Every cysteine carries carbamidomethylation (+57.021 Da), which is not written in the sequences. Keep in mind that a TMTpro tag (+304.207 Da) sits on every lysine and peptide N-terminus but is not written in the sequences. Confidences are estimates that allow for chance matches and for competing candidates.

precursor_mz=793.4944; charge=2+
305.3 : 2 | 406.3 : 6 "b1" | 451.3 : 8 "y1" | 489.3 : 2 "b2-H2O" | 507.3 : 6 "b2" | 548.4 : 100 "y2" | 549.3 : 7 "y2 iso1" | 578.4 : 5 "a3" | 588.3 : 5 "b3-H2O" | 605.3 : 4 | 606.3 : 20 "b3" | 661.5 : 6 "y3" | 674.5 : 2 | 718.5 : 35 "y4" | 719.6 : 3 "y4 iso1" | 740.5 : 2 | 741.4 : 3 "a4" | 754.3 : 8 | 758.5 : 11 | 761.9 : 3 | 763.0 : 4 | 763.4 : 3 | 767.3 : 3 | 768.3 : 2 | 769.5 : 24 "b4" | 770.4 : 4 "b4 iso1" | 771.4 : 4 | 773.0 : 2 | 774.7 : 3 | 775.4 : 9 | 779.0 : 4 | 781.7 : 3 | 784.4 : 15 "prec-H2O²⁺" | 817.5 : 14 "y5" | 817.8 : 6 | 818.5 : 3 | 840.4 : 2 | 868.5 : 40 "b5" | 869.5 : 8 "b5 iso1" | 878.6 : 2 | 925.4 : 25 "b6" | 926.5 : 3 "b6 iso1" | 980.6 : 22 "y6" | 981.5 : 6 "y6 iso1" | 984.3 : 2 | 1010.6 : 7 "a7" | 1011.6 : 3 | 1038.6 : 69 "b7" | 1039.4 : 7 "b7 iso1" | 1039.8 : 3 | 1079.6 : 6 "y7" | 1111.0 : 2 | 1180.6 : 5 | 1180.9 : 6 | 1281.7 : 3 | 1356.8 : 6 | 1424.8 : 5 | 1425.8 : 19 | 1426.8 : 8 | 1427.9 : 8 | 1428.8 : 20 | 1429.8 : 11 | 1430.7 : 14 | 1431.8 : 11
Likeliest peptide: TTVYVGLPK [99%]
Modified residues: only the fixed ones
Molecular formula: C62[13C]14H126N12[15N]4O19
Theoretical neutral mass: 1584.9736 Da
Explained intensity: 68%
Bond coverage: 8 of 8
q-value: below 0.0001
Order not fixed by the main ion series: none

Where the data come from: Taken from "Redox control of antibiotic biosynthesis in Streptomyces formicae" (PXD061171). The biological material was derived from Streptomyces formicae. Sample conditions: material: whole-cell biomass; medium: SFM agar; time: 5 days growth. For digestion, trypsin was used. These are CID spectra acquired on Orbitrap Eclipse. Fragments were measured at unit resolution, so match them within 0.5 m/z.